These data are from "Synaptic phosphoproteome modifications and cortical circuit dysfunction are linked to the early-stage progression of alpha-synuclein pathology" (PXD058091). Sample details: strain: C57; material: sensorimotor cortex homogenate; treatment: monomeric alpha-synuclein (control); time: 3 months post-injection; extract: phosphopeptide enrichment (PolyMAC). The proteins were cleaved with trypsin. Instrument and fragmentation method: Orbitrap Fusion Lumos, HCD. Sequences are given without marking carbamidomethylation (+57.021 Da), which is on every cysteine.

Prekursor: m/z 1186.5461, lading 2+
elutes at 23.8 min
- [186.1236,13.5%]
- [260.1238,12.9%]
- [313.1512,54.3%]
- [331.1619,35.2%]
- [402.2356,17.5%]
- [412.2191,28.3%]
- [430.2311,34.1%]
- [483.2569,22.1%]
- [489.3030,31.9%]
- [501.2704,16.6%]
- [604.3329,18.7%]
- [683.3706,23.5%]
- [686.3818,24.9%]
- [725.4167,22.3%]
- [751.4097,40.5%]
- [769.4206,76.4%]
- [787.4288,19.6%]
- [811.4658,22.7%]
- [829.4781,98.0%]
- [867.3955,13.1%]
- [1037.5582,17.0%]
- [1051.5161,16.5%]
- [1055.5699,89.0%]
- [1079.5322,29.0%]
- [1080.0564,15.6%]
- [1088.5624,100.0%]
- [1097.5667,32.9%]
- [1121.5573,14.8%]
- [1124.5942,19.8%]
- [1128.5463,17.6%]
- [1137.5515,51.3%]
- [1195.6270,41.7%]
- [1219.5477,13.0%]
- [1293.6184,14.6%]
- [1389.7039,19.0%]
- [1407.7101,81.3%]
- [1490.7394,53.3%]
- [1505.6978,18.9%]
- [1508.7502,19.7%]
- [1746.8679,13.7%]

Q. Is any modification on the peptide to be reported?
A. Yes: phosphorylation on T9 and phosphorylation on S13.

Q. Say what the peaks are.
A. y4 (489.3030), y5 (604.3329), y7 (829.4781), y9 (1055.5699), y11 (1293.6184), y13 (1505.6978), b3 (260.1238), b4 (331.1619), b5 (430.2311), b6 (501.2704), b8 (686.3818), b9 (867.3955), y7-H2O (811.4658), y9-H2O (1037.5582), y10-H3PO4 (1124.5942), y11-H3PO4 (1195.6270), y13-H3PO4 (1407.7101), y20-H3PO4++ (1051.5161), b4-H2O (313.1512), b5-H2O (412.2191), b6-H2O (483.2569), b9-H3PO4 (769.4206), b13-H3PO4 (1219.5477), a5 (402.2356), p-H3PO4++ (1137.5515), GK internal (186.1236), PKDQTL internal (683.3706)

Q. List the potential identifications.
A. TASAVAGKT(ph)PDAS(ph)PEPKDQTLK, confident

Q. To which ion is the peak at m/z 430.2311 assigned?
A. The signal at m/z 430.2311 is annotated b5: the first 5 residues (TASAV), charge 1+.